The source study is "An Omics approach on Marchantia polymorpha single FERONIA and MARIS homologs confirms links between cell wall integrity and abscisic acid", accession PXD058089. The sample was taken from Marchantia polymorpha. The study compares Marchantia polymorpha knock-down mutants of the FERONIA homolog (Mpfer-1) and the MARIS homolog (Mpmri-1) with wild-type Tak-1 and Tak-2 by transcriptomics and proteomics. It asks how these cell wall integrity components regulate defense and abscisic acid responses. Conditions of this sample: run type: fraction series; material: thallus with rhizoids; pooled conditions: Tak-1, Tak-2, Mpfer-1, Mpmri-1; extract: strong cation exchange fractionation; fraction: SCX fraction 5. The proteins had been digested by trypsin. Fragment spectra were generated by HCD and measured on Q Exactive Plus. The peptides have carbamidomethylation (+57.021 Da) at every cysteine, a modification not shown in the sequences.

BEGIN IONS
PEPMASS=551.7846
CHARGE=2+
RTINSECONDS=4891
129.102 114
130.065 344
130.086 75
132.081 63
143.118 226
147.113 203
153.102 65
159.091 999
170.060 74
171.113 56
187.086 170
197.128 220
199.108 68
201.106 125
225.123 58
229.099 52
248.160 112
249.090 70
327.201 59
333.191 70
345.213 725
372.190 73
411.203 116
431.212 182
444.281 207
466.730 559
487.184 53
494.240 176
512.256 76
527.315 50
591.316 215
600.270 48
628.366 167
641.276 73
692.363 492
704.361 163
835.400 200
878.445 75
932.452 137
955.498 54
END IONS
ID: [-17.0265]-QLWTM[+15.9949]VPTK (firm)
Modified residues: cyclisation to pyroglutamate on the N-terminus and oxidation on M5
Precursor error: +1.6 ppm
Matched intensity: 64%
Bond coverage: 7 of 8
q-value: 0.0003
Precursor neutral mass: 1101.555 Da
Annotated peaks: y1-H2O 129.10, y1-NH3 130.09, y1 147.11, imm W 159.09, internal PT-CO 171.11, a2 197.13, internal PT 199.11, b2 225.12, y2 248.16, internal TM[+15.9949] 249.09, y3-H2O 327.20, y3 345.21, b3 411.20, y7-NH3(2+) 431.21, y4 444.28, b4-H2O 494.24, y5-CH4SO 527.32, y5 591.32, y6-CH4SO 628.37, b5-H2O 641.28, y6 692.36, y7 878.45